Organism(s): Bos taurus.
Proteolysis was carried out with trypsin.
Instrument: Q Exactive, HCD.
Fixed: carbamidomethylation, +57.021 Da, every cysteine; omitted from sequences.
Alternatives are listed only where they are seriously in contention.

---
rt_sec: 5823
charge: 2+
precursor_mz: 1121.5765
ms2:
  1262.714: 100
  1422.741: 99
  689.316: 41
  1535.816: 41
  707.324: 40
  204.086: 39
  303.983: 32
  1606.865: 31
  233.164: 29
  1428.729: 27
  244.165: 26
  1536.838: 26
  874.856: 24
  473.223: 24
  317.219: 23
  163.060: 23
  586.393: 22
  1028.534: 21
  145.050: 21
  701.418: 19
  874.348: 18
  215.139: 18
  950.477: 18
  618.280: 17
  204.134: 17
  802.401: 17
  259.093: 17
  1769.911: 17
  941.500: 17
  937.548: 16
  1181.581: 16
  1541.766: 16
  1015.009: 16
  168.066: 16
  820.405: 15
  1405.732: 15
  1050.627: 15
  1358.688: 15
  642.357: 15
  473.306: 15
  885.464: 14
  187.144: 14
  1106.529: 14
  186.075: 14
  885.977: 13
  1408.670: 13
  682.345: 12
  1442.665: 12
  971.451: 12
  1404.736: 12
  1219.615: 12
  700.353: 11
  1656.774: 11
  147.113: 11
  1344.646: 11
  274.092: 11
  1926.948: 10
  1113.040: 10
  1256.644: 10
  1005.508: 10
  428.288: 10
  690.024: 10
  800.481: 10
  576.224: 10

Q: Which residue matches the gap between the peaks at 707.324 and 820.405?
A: The difference is 113.081, which corresponds to leucine or isoleucine (L/I), residue mass 113.084.

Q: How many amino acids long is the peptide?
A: 20 amino acid residues.

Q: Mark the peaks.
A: 1262.714 -> y12; 1422.741 -> y13; 689.316 -> b6-H2O; 1535.816 -> y14; 707.324 -> b6; 1606.865 -> y15; 473.223 -> b4; 317.219 -> y3; 586.393 -> y6; 701.418 -> y7; 215.139 -> b2; 618.280 -> b5-H2O; 204.134 -> y2; 802.401 -> b7-H2O; 259.093 -> int(EE); 1769.911 -> y16; 937.548 -> y9; 820.405 -> b7; 1405.732 -> y13-NH3; 1050.627 -> y10; 473.306 -> y5; 885.464 -> y16 2+; 187.144 -> a2; 1442.665 -> b12; 1404.736 -> y13-H2O; 1656.774 -> b14; 147.113 -> y1; 1005.508 -> y18-H2O 2+; 800.481 -> y8

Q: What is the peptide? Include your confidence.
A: TIEEYAICPDLHVDLGVLGK
Confidence: very strong
Next best: none found

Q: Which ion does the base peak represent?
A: m/z 1262.714 represents y12, namely the last 12 residues (PDLHVDLGVLGK), charge 1+.

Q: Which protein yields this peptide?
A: Phosphoglucomutase-1 (PGM1, Q08DP0), residues 153 to 172.

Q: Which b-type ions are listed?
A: b2, b4, b6, b7, b12 and b14.